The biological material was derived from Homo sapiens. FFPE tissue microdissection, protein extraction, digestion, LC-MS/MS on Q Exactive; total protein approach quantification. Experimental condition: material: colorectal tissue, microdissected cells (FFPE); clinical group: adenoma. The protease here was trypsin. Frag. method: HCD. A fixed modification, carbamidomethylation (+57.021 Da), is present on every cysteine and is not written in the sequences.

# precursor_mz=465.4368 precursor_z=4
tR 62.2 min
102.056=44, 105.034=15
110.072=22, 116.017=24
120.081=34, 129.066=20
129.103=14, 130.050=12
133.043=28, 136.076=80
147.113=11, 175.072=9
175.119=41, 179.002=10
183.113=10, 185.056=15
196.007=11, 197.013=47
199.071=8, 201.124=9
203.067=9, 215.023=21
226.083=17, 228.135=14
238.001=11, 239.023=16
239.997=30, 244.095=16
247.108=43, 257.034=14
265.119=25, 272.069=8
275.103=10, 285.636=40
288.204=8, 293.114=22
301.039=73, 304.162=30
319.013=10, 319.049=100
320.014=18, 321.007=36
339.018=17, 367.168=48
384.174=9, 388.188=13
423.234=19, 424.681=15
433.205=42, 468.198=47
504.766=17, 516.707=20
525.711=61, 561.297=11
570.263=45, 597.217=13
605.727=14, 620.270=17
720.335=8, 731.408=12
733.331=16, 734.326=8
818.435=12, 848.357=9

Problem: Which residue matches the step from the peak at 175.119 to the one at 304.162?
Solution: Taking the difference yields 129.043, in agreement with glutamate (E), residue mass 129.043.

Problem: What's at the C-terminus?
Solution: Arginine, symbol R.

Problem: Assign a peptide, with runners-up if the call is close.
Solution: EYINECDSDYHEER
Estimated confidence: near certain, 99%

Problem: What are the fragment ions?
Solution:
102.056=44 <a1>, 105.034=15 <unknown>
110.072=22 <immonium H>, 116.017=24 <unknown>
120.081=34 <unknown>, 129.066=20 <unknown>
129.103=14 <unknown>, 130.050=12 <unknown>
133.043=28 <immonium C(cam)>, 136.076=80 <immonium Y>
147.113=11 <unknown>, 175.072=9 <internal DS-CO>
175.119=41 <y1>, 179.002=10 <unknown>
183.113=10 <unknown>, 185.056=15 <internal DS-H2O>
196.007=11 <unknown>, 197.013=47 <unknown>
199.071=8 <unknown>, 201.124=9 <unknown>
203.067=9 <internal DS>, 215.023=21 <unknown>
226.083=17 <internal NE-H2O>, 228.135=14 <internal IN>
238.001=11 <unknown>, 239.023=16 <unknown>
239.997=30 <unknown>, 244.095=16 <internal NE>
247.108=43 <unknown>, 257.034=14 <unknown>
265.119=25 <a2>, 272.069=8 <unknown>
275.103=10 <b2-H2O>, 285.636=40 <y4^2+>
288.204=8 <unknown>, 293.114=22 <b2>
301.039=73 <unknown>, 304.162=30 <y2>
319.013=10 <unknown>, 319.049=100 <unknown>
320.014=18 <unknown>, 321.007=36 <unknown>
339.018=17 <unknown>, 367.168=48 <y5^2+>
384.174=9 <unknown>, 388.188=13 <b3-H2O>
423.234=19 <unknown>, 424.681=15 <y6^2+>
433.205=42 <y3>, 468.198=47 <y7^2+>
504.766=17 <unknown>, 516.707=20 <y8-H2O^2+>
525.711=61 <y8^2+>, 561.297=11 <unknown>
570.263=45 <y4>, 597.217=13 <y9-NH3^2+>
605.727=14 <y9^2+>, 620.270=17 <unknown>
720.335=8 <unknown>, 731.408=12 <unknown>
733.331=16 <y5>, 734.326=8 <unknown>
818.435=12 <unknown>, 848.357=9 <y6>

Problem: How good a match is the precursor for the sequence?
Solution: Theory gives m/z 465.4351; the error is then +3.7 ppm.

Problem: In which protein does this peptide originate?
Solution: Ubiquitin carboxyl-terminal hydrolase 9X (USP9X, Q93008), residues 859 to 872.